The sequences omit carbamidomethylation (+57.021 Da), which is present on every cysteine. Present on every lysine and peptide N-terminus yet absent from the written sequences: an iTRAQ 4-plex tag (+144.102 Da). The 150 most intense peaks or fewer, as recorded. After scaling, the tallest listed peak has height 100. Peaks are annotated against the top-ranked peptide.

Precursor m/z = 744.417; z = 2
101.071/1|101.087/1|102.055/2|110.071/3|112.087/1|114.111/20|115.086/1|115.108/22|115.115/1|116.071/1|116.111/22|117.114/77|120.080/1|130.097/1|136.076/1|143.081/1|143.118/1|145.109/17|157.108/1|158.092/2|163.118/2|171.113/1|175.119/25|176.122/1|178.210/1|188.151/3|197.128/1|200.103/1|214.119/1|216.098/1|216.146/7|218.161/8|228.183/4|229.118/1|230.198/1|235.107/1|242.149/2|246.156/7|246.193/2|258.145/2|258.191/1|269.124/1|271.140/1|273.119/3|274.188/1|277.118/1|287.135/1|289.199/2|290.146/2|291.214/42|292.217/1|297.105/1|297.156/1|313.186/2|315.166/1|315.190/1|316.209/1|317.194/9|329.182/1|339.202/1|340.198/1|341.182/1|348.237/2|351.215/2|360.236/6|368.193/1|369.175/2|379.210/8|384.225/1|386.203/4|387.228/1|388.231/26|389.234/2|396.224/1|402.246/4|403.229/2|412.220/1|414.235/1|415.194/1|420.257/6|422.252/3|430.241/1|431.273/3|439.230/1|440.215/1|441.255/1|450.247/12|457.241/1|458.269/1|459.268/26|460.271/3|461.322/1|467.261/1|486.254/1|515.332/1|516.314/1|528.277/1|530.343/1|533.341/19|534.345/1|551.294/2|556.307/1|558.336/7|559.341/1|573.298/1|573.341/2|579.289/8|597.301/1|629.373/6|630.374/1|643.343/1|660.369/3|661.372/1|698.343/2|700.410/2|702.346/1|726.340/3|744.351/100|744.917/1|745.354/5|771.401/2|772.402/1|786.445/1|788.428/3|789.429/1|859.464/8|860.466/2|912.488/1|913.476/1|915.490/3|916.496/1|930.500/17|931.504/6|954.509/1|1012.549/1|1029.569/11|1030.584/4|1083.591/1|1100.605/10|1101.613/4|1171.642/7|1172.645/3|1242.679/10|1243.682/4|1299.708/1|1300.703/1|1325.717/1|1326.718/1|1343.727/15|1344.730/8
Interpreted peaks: y1 +R (175.12), y2 +D (290.15), y3 +L (403.23), y4 +I (516.31), y5 +G (573.34), y6 +S (660.37), y7 +Q (788.43), y8 +A (859.46), y9 +A (930.50), y10 +V (1029.57), y11 +A (1100.61), y12 +A (1171.64), y13 +A (1242.68), b1 +T (246.16), b2 +A (317.19), b3 +A (388.23), b4 +A (459.27), b5 +V (558.34), b6 +A (629.37), b7 +A (700.41), y1-H2O (157.11), y1-NH3 (158.09), y2-NH3 (273.12), y3-NH3 (386.20), y5-NH3 (556.31), y6-NH3 (643.34), y7-NH3 (771.40), y9-H2O (912.49), y9-NH3 (913.48), y9-NH3^2 (457.24), y10-NH3 (1012.55), b4-H2O (441.26), b10-H2O (954.51), a1 (218.16), a2 (289.20), a3 (360.24), a4 (431.27), a5 (530.34), AA-CO internal (115.09), AA internal (143.08), AV-CO internal (143.12), AV internal (171.11), AQ internal (200.10), AAA internal (214.12), QS internal (216.10), LD internal (229.12), AAV internal (242.15), SGI internal (258.15), AQS-H2O internal (269.12), AAQ internal (271.14), AQS internal (287.14), AAAV internal (313.19), imm Q (101.07), imm R-NH3 (112.09), intact tag (145.11), reporter ion (114.11), reporter ion (115.11), reporter ion (115.12), reporter ion (116.11), reporter ion (117.11), y1 M+1 (176.12), b3 M+1 (389.23), b4 M+1 (460.27), b5 M+1 (559.34), b6 M+1 (630.37), y6 M+1 (661.37), y7-NH3 M+1 (772.40), y7 M+1 (789.43), y8 M+1 (860.47), y9 M+1 (931.50), y11 M+1 (1101.61), y12 M+1 (1172.65), y13 M+1 (1243.68)
Matches:
1) TAAAVAAQSGILDR	near certain
Bonds covered: 13 of 13
Measured neutral mass: 1486.819 Da
Order not fixed by the main ion series: none

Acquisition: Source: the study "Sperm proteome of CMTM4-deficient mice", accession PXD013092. The sample is from Mus musculus. The proteins had been digested by trypsin. The data come from Q Exactive.